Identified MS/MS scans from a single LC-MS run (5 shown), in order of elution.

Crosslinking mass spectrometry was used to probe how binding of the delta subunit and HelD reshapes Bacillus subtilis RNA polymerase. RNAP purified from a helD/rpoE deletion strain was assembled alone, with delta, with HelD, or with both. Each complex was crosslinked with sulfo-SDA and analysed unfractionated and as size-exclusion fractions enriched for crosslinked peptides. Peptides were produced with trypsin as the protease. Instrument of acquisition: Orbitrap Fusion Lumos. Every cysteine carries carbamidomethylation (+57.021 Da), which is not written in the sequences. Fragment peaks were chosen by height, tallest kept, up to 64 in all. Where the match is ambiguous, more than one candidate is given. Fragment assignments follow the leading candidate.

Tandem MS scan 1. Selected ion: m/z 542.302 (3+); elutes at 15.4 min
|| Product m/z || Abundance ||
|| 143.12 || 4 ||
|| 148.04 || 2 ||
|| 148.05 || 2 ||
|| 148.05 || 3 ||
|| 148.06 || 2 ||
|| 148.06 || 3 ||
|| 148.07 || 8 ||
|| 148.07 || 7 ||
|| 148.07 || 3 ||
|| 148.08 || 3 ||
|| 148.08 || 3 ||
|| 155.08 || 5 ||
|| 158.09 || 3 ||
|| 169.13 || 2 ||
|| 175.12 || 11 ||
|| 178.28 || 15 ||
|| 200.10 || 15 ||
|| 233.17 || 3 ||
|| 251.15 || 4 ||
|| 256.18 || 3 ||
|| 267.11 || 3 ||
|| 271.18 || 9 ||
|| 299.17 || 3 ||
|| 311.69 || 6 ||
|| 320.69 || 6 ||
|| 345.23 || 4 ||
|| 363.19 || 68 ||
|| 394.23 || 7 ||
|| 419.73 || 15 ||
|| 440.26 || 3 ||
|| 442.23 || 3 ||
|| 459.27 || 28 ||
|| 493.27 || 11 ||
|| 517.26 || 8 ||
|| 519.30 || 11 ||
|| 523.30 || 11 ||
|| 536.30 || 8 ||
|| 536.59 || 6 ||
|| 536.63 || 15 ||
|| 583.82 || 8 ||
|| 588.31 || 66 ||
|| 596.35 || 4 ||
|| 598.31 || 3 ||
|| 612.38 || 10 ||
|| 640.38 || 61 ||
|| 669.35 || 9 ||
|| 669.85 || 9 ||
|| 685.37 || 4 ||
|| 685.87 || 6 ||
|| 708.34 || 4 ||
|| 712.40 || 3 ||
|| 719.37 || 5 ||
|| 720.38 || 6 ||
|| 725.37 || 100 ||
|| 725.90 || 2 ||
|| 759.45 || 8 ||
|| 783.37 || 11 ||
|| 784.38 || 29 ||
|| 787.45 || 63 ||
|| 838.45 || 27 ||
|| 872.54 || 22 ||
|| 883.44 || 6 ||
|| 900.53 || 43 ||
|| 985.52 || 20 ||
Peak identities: y1-17 at 158.09, y1 at 175.12, int IH at 251.15, b2 at 256.18, int HE at 267.11, y2-17 at 271.18, b6-18(2+) at 311.69, b6(2+) at 320.69, y3 at 345.23, y6(2+) at 363.19, b7(2+) at 394.23, y7(2+) at 419.73, b4 at 440.26, y4 at 459.27, y8(2+) at 493.27, b9(2+) at 519.30, b5-18 at 523.30, parent-18(3+) at 536.30, parent-17(3+) at 536.63, b10(2+) at 583.82, y5 at 588.31, a6 at 612.38, b6 at 640.38, b12(2+) at 669.35, b12(2+) 13C at 669.85, y12(2+) at 685.37, y12(2+) 13C at 685.87, y6-17 at 708.34, y6 at 725.37, b13(2+) at 725.90, a7 at 759.45, b7 at 787.45, y7 at 838.45, a8 at 872.54, b8 at 900.53, y8 at 985.52
Possible identities:
  RVPSTVFIHENGIR, very strong
Explained intensity: 81%
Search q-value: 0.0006
Precursor neutral mass: 1623.884 Da

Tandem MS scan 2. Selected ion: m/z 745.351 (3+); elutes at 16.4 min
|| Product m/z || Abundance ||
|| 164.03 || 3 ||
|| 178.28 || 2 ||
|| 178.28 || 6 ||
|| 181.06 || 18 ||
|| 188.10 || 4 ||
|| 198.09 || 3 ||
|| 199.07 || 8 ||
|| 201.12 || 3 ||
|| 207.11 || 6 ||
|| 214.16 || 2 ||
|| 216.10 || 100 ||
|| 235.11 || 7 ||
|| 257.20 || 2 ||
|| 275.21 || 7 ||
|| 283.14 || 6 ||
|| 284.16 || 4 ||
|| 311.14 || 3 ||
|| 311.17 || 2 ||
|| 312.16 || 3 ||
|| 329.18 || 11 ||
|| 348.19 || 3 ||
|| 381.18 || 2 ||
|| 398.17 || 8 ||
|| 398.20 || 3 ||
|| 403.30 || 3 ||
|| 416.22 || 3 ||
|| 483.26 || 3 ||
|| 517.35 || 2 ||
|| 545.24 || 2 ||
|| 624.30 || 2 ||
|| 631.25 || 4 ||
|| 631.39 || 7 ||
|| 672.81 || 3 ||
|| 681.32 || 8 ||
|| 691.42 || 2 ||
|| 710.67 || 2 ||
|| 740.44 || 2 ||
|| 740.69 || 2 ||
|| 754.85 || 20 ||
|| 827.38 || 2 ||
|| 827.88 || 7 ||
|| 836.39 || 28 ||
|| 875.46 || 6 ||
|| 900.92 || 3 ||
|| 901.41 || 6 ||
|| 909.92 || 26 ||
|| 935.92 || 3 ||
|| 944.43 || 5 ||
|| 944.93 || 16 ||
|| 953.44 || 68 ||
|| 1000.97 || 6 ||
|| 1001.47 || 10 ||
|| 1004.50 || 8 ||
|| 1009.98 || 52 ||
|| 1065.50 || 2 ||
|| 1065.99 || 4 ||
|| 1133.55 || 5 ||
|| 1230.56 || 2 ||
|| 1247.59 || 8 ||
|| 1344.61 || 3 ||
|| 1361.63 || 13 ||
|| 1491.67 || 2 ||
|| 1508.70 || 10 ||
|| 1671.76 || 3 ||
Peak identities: a2 at 188.10, b2-18 at 198.09, b2-17 at 199.07, int IS at 201.12, int SF-28 at 207.11, b2 at 216.10, int SF at 235.11, y2-18 at 257.20, y2 at 275.21, int FY-28 at 283.14, int FY at 311.14, b3-18 at 311.17, b3-17 at 312.16, b3 at 329.18, int ISF at 348.19, int SFY at 398.17, b4-18 at 398.20, y3 at 403.30, b4 at 416.22, y4 at 517.35, int SFYF at 545.24, y10(2+) at 624.30, y5 at 631.39, y11-17(2+) at 672.81, y11(2+) at 681.32, y12(2+) at 754.85, y13-18(2+) at 827.38, y13-17(2+) at 827.88, y13(2+) at 836.39, y7 at 875.46, y14-18(2+) at 900.92, y14-17(2+) at 901.41, y14(2+) at 909.92, y15-18(2+) at 944.43, y15-17(2+) at 944.93, y15(2+) at 953.44, y16-18(2+) at 1000.97, y16-17(2+) at 1001.47, y8 at 1004.50, y16(2+) at 1009.98, y17-17(2+) at 1065.50, y17-17(2+) 13C at 1065.99, y9 at 1133.55, y10 at 1247.59, y11-17 at 1344.61, y11 at 1361.63, y12-17 at 1491.67, y12 at 1508.70, y13 at 1671.76
Possible identities:
  SQISFYFNNEEEDNNKKK, very strong
Explained intensity: 90%
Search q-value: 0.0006
Precursor neutral mass: 2233.031 Da

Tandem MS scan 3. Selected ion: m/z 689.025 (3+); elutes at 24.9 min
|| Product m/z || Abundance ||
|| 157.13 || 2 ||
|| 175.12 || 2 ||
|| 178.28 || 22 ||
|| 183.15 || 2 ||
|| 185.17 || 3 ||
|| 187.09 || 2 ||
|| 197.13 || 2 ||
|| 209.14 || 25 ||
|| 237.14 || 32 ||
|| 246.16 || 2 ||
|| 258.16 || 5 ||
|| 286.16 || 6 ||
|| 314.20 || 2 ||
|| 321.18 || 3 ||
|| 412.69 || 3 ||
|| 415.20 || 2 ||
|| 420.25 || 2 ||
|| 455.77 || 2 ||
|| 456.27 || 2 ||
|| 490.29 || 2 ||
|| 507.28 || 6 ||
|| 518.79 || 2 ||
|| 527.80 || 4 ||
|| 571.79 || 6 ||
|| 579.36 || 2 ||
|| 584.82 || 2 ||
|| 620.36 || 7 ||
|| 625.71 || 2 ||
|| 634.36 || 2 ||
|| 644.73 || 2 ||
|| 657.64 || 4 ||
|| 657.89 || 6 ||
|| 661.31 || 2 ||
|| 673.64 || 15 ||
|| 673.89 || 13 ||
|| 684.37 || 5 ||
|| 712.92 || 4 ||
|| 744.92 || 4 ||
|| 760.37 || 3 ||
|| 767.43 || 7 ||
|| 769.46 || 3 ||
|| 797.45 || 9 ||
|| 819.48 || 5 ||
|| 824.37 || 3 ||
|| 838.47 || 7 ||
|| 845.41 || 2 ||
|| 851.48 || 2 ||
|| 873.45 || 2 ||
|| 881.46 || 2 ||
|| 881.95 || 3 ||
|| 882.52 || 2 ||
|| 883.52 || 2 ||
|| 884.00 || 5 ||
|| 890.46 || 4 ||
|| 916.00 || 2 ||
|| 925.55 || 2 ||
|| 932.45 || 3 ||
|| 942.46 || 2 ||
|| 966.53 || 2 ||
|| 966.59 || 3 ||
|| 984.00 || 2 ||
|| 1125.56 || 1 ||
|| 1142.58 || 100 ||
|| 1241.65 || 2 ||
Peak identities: a2 at 258.16, b2 at 286.16, y3 at 321.18, b3 at 415.20, y4 at 420.25, y5 at 507.28, y6 at 620.36, y7 at 767.43, y8 at 838.47, y16-18(2+) at 881.46, y16-17(2+) at 881.95, y16(2+) at 890.46, y9 at 966.53
Possible identities:
  VWEVKDVNEQAFLSVSSK, strong
Explained intensity: 15%
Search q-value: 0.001
Precursor neutral mass: 2064.053 Da

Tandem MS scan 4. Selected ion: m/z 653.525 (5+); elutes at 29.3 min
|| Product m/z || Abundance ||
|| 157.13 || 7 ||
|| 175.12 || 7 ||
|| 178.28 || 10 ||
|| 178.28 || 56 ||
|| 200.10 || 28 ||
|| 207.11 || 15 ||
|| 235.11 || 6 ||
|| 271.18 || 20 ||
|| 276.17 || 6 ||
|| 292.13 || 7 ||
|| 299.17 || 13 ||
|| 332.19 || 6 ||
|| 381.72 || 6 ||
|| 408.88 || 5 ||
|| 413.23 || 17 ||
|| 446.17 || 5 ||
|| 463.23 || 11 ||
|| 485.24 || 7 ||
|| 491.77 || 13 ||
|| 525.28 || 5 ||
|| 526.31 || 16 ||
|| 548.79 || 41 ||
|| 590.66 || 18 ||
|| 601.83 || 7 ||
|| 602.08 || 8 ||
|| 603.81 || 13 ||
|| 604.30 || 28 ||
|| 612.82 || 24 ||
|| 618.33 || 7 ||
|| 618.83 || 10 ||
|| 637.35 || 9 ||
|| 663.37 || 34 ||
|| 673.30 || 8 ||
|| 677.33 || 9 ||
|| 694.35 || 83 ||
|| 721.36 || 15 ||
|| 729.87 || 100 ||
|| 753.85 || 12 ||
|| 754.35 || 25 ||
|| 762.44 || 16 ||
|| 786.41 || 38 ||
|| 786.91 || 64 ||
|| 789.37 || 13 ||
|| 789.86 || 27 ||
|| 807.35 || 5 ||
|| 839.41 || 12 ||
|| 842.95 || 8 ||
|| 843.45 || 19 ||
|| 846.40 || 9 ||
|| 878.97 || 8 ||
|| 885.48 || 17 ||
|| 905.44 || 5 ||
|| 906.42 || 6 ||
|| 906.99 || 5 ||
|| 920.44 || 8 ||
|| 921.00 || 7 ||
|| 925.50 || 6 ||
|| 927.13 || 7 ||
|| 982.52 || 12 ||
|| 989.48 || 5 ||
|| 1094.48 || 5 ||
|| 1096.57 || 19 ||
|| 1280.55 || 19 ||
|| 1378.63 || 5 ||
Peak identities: y1 at 175.12, int AY-28 at 207.11, int AY at 235.11, y2 at 276.17, int YQ at 292.13, y5(2+) at 332.19, y6(2+) at 381.72, y10(3+) at 408.88, y3 at 413.23, y11(3+) at 463.23, y8(2+) at 491.77, y4 at 526.31, y9(2+) at 548.79, y10-18(2+) at 603.81, y10-17(2+) at 604.30, y10(2+) at 612.82, y5 at 663.37, y11(2+) at 694.35, y12-17(2+) at 721.36, y12(2+) at 729.87, y6 at 762.44, y13(2+) at 786.41, y13(2+) 13C at 786.91, y14(2+) at 842.95, y7 at 925.50, y8 at 982.52, y9 at 1096.57
Possible identities:
  DAIGEGMVFKDTDEALLAYQNGYVHLHTR, strong
Explained intensity: 58%
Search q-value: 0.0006
Precursor neutral mass: 3262.589 Da

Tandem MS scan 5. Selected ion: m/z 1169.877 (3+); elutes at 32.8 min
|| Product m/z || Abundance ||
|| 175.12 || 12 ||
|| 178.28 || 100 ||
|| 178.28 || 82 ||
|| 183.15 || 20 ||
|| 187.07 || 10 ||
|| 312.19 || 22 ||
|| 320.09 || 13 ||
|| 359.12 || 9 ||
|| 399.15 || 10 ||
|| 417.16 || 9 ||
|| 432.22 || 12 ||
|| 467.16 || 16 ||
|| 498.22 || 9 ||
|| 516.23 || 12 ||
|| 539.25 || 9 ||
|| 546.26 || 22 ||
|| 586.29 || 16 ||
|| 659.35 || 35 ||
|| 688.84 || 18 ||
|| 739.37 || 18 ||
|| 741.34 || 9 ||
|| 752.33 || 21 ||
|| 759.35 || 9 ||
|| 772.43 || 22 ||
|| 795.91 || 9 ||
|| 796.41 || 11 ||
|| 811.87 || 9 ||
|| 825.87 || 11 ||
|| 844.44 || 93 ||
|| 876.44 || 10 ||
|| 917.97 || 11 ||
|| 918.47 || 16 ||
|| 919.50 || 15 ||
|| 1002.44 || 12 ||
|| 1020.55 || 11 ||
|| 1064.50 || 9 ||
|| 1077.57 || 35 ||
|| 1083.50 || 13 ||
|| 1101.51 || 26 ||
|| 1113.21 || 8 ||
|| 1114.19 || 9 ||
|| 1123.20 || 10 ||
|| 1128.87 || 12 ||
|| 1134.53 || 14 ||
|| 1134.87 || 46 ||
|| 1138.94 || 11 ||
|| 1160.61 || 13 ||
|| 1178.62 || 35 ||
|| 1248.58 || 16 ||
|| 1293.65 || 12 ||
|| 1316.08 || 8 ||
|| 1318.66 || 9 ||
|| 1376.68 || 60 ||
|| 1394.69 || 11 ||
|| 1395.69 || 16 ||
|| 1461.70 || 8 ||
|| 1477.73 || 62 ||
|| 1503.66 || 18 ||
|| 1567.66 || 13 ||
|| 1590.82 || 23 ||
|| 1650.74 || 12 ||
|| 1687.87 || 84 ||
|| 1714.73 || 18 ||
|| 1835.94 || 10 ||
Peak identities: y1 at 175.12, int M(+15.99)GD at 320.09, b4-18 at 399.15, b4 at 417.16, y4 at 432.22, int FM(+15.99)GD at 467.16, y5 at 546.26, y6 at 659.35, y13-18(2+) at 688.84, y7 at 772.43, y16-64(2+) at 844.44, y16(2+) at 876.44, y8 at 919.50, y9 at 1020.55, y10 at 1077.57, y12 at 1293.65, y13-18 at 1376.68, y13 at 1394.69, y13 13C at 1395.69, y14-64 at 1477.73, y15-64 at 1590.82, y16-64 at 1687.87
Possible identities:
  ETGELKEQEVFM(+15.99)GDFPLM(+15.99)TESGTFIINGAER, strong
Explained intensity: 45%
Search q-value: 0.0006
Precursor neutral mass: 3506.609 Da